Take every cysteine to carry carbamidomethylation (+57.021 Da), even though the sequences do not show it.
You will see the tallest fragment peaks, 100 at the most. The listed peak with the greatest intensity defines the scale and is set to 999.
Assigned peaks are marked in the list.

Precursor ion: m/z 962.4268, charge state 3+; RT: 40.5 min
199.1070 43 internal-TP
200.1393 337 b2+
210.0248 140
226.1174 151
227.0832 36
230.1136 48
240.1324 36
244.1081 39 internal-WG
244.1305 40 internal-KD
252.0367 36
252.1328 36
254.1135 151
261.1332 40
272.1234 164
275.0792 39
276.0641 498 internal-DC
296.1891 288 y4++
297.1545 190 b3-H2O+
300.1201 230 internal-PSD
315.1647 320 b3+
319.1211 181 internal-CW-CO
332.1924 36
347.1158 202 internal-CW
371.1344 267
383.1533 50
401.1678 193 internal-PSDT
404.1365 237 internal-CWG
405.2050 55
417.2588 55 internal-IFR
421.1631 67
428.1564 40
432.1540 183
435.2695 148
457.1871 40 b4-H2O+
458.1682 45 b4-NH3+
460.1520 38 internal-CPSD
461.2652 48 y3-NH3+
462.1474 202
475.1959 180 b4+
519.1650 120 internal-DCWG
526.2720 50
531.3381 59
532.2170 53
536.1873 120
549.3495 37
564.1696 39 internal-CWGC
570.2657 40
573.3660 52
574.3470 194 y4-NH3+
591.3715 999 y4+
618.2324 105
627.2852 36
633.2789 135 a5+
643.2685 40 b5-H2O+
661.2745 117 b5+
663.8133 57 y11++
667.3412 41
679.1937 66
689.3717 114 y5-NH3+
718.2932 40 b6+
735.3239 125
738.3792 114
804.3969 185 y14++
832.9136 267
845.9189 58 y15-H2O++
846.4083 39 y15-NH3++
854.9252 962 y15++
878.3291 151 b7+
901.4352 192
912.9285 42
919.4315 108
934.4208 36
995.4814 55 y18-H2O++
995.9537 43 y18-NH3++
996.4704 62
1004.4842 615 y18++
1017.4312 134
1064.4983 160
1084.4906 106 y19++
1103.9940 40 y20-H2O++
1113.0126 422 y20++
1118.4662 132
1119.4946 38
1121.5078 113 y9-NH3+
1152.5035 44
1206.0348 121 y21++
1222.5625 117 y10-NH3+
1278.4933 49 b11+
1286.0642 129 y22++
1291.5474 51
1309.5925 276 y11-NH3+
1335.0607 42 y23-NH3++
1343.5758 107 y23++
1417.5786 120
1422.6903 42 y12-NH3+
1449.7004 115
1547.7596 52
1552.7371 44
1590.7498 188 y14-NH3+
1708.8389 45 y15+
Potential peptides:
- AKDCWGCPSDTPALSTCSNADIFRR: 90%
Chemical formula: C119H185N37O41S3
Calculated mass: 2884.2691 Da
Matched intensity: 67%
Bond coverage: 10 of 24
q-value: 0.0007
Measured neutral mass: 2884.259 Da
Order not shown by the fragments: A1-K2, P8-D10, P12-L14, S15-D21, I22-R25

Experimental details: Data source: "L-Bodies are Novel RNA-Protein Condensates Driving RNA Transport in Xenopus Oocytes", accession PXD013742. Organism: Xenopus laevis. Recorded for this sample: material: oocyte lysate, cross-linked, size-exclusion void-volume fractions; time: stage II oocyte. Peptides were produced with trypsin as the protease. Instrument | Q Exactive.